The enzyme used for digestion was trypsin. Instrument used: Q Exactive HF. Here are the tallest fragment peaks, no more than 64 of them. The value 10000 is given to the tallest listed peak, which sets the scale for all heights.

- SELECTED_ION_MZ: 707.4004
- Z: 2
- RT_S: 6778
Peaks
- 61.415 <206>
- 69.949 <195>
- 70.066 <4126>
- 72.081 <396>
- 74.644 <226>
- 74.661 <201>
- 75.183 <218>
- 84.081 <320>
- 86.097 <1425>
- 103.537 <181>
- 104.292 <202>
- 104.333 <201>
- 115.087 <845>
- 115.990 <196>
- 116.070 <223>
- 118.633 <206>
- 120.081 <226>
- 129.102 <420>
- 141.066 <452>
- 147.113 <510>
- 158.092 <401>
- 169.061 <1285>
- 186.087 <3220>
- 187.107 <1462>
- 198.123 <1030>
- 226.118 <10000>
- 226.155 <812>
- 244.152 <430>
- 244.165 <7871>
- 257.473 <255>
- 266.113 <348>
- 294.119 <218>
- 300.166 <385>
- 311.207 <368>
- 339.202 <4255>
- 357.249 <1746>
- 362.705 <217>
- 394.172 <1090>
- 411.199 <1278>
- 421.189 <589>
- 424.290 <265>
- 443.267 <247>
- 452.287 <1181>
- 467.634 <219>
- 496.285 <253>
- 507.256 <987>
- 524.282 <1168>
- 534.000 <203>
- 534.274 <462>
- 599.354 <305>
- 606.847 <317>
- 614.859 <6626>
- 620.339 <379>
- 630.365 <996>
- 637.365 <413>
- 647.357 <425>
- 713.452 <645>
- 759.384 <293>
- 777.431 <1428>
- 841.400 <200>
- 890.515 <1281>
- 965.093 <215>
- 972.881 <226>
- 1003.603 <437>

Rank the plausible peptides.
- ANPQIIFC[Carbamidomethyl]ILPK	high

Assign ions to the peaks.
70.07 is P immonium, 84.08 is K-NH3 immonium, 86.10 is L/I immonium, 120.08 is F immonium, 129.10 is y1-H2O, 147.11 is y1, 158.09 is a2, 169.06 is b2-NH3, 186.09 is b2, 198.12 is PQ-CO internal, 226.12 is PQ internal, 226.16 is y2-H2O, 244.17 is y2, 266.11 is b3-NH3, 339.20 is PQI internal, 357.25 is y3, 394.17 is b4-NH3, 411.20 is b4, 421.19 is IFC[Carbamidomethyl] internal, 452.29 is PQII internal, 496.29 is a5, 507.26 is b5-NH3, 524.28 is b5, 534.27 is IIFC[Carbamidomethyl] internal, 599.35 is PQIIF internal, 614.86 is y10++, 620.34 is b6-NH3, 630.37 is y5, 637.37 is b6, 759.38 is PQIIFC[Carbamidomethyl] internal, 777.43 is y6, 890.52 is y7, 1003.60 is y8

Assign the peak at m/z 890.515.
You are looking at y7 at m/z 890.515, which corresponds to the last 7 residues (IFCILPK), charge 1+.